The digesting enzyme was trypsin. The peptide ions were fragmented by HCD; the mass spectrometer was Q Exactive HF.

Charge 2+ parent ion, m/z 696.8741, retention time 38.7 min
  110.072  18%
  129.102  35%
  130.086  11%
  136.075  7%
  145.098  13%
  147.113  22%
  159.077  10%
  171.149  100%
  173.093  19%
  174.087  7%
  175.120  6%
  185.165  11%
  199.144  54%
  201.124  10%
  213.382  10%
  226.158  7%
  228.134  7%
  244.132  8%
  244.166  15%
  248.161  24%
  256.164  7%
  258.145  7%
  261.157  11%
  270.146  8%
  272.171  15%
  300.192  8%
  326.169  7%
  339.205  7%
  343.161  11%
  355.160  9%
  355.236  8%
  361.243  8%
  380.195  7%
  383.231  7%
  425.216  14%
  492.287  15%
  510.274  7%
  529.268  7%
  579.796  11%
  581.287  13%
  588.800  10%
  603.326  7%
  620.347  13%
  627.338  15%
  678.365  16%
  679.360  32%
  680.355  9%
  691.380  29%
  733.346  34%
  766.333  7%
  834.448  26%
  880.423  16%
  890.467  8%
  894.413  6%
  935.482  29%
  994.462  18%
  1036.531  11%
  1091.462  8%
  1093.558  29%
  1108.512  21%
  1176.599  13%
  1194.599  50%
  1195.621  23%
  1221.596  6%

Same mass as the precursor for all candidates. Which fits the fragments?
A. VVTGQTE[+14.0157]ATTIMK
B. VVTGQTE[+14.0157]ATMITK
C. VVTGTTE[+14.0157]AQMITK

C, peptide VVTGTTE[+14.0157]AQMITK. Ion matches (b and y): 7 for A, 9 for B and 13 for C.

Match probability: 90%
Ion assignments: 147.113 [y1 +K] | 248.161 [y2 +T] | 361.243 [y3 +I] | 492.287 [y4 +M] | 620.347 [y5 +Q] | 691.380 [y6 +A] | 834.448 [y7 +E[+14.0157]] | 935.482 [y8 +T] | 1036.531 [y9 +T] | 1093.558 [y10 +G] | 1194.599 [y11 +T] | 199.144 [b2 +VV] | 300.192 [b3 +T] | 129.102 [y1-H2O] | 130.086 [y1-NH3] | 603.326 [y5-NH3] | 1176.599 [y11-H2O] | 588.800 [y11-H2O++] | 339.205 [b4-H2O] | 171.149 [a2] | 159.077 [int(TG)] | 201.124 [int(VT)] | 258.145 [int(VTG)] | 343.161 [int(E[+14.0157]AQ)]